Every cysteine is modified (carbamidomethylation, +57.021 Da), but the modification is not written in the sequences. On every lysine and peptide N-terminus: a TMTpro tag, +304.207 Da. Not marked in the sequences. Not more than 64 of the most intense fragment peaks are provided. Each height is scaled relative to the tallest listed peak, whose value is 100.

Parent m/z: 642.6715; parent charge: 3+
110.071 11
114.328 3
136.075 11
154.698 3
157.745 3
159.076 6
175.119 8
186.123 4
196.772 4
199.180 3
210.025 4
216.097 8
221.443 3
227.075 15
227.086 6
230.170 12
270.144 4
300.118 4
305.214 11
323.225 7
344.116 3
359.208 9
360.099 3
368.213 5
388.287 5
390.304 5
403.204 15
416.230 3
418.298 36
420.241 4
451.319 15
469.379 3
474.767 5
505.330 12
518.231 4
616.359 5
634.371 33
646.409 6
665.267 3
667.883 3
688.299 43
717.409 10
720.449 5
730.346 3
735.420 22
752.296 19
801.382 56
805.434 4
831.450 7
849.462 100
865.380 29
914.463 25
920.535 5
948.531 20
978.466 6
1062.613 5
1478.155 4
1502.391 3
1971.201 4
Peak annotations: y1 +R at 175.12 | y3 +NN at 403.20 | y4 +D at 518.23 | y5 +M[Oxidation] at 665.27 | y6 +S at 752.30 | y7 +L at 865.38 | y8 +I at 978.47 | b1 +I at 418.30 | b2 +S at 505.33 | b3 +E at 634.37 | b4 +T at 735.42 | b5 +N at 849.46 | b6 +V at 948.53 | y6-CH4SO at 688.30 | y7-CH4SO at 801.38 | y8-CH4SO at 914.46 | b3-H2O at 616.36 | b4-H2O at 717.41 | b5-H2O at 831.45 | a1 at 390.30 | a6 at 920.54 | int. TN at 216.10 | intact tag at 305.21
Top hit: ISETNVILSM[Oxidation]DNNR
P(correct): 99%
PTMs: oxidation on M10
Chemical formula: C73[13C]7H137N21[15N]2O29S
Theoretical neutral mass: 1924.9849 Da
Matched intensity: 71%
Taxon: Homo sapiens
Observed mass: 1924.993 Da
Cleavage: one end was not made by the enzyme

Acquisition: The material is from Rattus norvegicus. Recorded for this sample: material: primary neurons. Proteins were proteolysed with trypsin. Spectra were acquired on Orbitrap Exploris 480. Fragment peaks have been charge-reduced to 1+ wherever their charge could be determined.